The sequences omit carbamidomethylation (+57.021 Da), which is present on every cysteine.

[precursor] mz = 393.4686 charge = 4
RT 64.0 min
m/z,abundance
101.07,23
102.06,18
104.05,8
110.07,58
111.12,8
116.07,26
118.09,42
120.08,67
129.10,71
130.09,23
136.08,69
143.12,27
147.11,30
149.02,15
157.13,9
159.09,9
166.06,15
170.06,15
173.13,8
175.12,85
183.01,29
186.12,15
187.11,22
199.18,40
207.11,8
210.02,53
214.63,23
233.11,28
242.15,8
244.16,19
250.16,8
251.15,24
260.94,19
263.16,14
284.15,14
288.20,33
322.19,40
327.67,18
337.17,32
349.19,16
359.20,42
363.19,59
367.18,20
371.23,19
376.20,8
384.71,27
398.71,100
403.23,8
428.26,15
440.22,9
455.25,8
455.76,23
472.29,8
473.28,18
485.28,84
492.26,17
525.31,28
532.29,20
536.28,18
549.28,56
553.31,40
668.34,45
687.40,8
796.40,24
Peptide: KLM[+15.9949]HQAALLGGM[+15.9949]IR
Posterior probability: 99%
PTMs: oxidation on M3 and oxidation on M12 | Chemical formula: C67H119N21O18S2 | Monoisotopic mass: 1569.8483 Da | Mass error: -1.9 ppm | Matched intensity: 33% | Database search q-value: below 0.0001 | Protein: Thioredoxin reductase 2, mitochondrial (Txnrd2, Q9JLT4) | Organism: Mus musculus | Neutral mass: 1569.845 Da | Stretches of unproven order: K1-Q5, G11-M12
What each peak is: Q immonium = 101.07; M immonium = 104.05; H immonium = 110.07; y1 = 175.12; y2 = 288.20; b5++ = 327.67; b6++ = 363.19; b7++ = 398.71; y4-CH4SO = 428.26; b8++ = 455.25; y5-CH4SO = 485.28; y4 = 492.26; y5 = 549.28; b7 = 796.40

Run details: The study's record names Homo sapiens and Mus musculus. The protease used was trypsin. Measured on Q Exactive.